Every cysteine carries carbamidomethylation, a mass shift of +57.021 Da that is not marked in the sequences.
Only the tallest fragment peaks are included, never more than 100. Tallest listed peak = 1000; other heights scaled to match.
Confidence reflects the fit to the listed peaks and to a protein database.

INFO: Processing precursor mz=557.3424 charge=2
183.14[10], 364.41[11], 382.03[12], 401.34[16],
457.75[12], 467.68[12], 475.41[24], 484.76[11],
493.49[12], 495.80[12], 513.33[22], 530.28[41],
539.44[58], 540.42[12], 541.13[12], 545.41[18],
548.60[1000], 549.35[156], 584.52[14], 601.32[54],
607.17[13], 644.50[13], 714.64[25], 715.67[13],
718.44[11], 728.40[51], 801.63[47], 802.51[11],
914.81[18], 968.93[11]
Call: QALSLAINRK - 0.99
Modifications: none; Theoretical neutral mass: 1112.6666 Da; Mass error: +3.3 ppm; Bonds covered: 4 of 9; Protein: Oligopeptide ABC transporter, substrate binding protein (oppA, F9UN51); Species: Lactiplantibacillus plantarum
What each peak is: parent-H2O²⁺ at 548.60 | y5 at 601.32 | y7 at 801.63 | y4 at 530.28 | y6 at 714.64 | b9-H2O²⁺ at 475.41 | b5 at 513.33 | y6 isotope at 715.67 | y7 isotope at 802.51

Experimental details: Source species: Lactiplantibacillus plantarum WCFS1. Conditions of this sample: strain: WCFS1; material: culture supernatant proteins; medium: chemically defined medium; extract: TCA precipitation, SDS-PAGE gel slices; genotype: wild type; fraction: gel slice 3. Digest: trypsin. Acquisition details: instrument LTQ Orbitrap, fragmentation CID. Fragment masses are of low resolution, good to about 0.5 m/z.